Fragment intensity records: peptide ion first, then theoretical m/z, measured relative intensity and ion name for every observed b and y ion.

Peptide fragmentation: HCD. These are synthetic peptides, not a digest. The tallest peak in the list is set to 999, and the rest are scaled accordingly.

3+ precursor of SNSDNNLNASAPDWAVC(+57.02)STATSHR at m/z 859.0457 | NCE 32
#1 919.405 | 999 "y8"
#2 744.338 | 659 "y13 2+"
#3 1018.473 | 539 "y9"
#4 759.374 | 460 "y7"
#5 1089.511 | 350 "y10"
#6 1487.670 | 320 "y13"
#7 202.082 | 280 "b2"
#8 571.295 | 240 "y5"
#9 672.342 | 240 "y6"
#10 500.258 | 190 "y4"
#11 779.857 | 180 "y14 2+"
#12 175.119 | 150 "y1"
#13 460.206 | 150 "y8 2+"
#14 638.299 | 140 "y11 2+"
#15 399.210 | 120 "y3"
#16 915.913 | 120 "y17 2+"
#17 1275.590 | 120 "y11"
#18 823.373 | 100 "y15 2+"
#19 858.892 | 100 "y16 2+"
#20 509.740 | 90 "y9 2+"
#21 312.178 | 80 "y2"
#22 289.114 | 60 "b3"
#23 518.184 | 60 "b5"
#24 632.227 | 60 "b6"
#25 404.141 | 50 "b4"
#26 930.391 | 50 "b9"
#27 972.455 | 50 "y18 2+"
#28 1390.617 | 50 "y12"
#29 545.259 | 40 "y10 2+"
#30 1558.707 | 40 "y14"
#31 1645.739 | 40 "y15"
#32 1088.460 | 30 "b11"
#33 1300.540 | 30 "b13"
#34 380.191 | 20 "y7 2+"
#35 695.812 | 20 "y12 2+"
#36 1029.477 | 20 "y19 2+"

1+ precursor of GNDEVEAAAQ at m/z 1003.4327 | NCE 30
#1 416.141 | 999 "b4"
#2 287.099 | 599 "b3"
#3 715.289 | 549 "b7"
#4 218.114 | 440 "y2"
#5 786.326 | 410 "b8"
#6 289.151 | 400 "y3"
#7 515.210 | 360 "b5"
#8 644.252 | 300 "b6"
#9 172.072 | 230 "b2"
#10 489.230 | 170 "y5"
#11 360.188 | 160 "y4"

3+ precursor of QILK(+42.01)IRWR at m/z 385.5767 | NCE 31
#1 457.290 | 999 "y6 2+"
#2 400.748 | 450 "y5 2+"
#3 315.695 | 150 "y4 2+"
#4 513.832 | 100 "y7 2+"
#5 175.119 | 80 "y1"
#6 361.198 | 70 "y2"
#7 259.153 | 20 "y3 2+"
#8 490.806 | 10 "b7 2+"
#9 630.383 | 10 "y4"

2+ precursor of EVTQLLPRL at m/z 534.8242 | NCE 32
#1 611.424 | 999 "y5"
#2 385.256 | 899 "y3"
#3 498.340 | 799 "y4"
#4 840.530 | 789 "y7"
#5 739.482 | 390 "y6"
#6 229.118 | 180 "b2"
#7 288.203 | 40 "y2"
#8 420.769 | 40 "y7 2+"
#9 571.309 | 40 "b5"
#10 330.166 | 30 "b3"
#11 458.225 | 30 "b4"
#12 370.245 | 10 "y6 2+"